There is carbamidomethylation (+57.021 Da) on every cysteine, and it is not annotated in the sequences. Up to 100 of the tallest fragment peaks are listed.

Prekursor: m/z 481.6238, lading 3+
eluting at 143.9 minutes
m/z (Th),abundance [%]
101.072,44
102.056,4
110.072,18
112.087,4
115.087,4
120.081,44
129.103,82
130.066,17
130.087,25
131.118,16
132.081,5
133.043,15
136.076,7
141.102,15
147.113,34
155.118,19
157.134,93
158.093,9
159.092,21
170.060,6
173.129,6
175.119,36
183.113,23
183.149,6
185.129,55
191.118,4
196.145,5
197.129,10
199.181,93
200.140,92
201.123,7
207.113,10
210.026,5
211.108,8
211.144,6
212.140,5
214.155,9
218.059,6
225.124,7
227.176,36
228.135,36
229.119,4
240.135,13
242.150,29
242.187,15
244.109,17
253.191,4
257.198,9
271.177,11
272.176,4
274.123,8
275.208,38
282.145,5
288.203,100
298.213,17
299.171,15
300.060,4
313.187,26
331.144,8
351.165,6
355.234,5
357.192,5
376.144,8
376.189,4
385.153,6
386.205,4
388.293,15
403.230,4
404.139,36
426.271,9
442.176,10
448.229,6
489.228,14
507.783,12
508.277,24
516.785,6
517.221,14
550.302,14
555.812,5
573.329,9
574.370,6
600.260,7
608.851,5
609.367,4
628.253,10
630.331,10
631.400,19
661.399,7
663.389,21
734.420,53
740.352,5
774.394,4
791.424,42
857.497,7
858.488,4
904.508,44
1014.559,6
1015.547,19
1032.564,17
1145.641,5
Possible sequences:
1. ILALQLCGWIKK - 99%
Calculated mass: 1441.8479 Da
Precursor mass error: +1.1 ppm
Share of listed intensity explained: 40%
Bonds covered: 9 of 11
Measured neutral mass: 1441.850 Da
Stretches of unproven order: C7-G8
Explained peaks: 101.072 -> imm. Q; 129.103 -> y1-H2O; 130.087 -> y1-NH3; 133.043 -> imm. C(cam); 147.113 -> y1; 159.092 -> imm. W; 199.181 -> a2; 227.176 -> b2; 257.198 -> y2-H2O; 275.208 -> y2; 298.213 -> b3; 313.187 -> int ALQ; 331.144 -> int LCG; 355.234 -> int LQL; 357.192 -> int GWI; 388.293 -> y3; 404.139 -> int CGW; 426.271 -> int LALQ; 508.277 -> y8-NH3 2+; 516.785 -> y8 2+; 517.221 -> int LCGW; 573.329 -> y9 2+; 574.370 -> y4; 608.851 -> y10 2+; 774.394 -> y6-NH3; 791.424 -> y6; 904.508 -> y7; 1015.547 -> y8-NH3; 1032.564 -> y8; 1145.641 -> y9

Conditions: Sample origin: Homo sapiens. Nuclear protein extraction from stimulated PBMCs, tryptic digestion, LC-MS/MS on a Q Exactive high-resolution mass spectrometer. Experimental condition: material: peripheral blood mononuclear cells; treatment: inflammatory stimulation; extract: nuclear proteins; method: Q Exactive LC-MS/MS. Protease used: trypsin. Precursor fragmentation: HCD.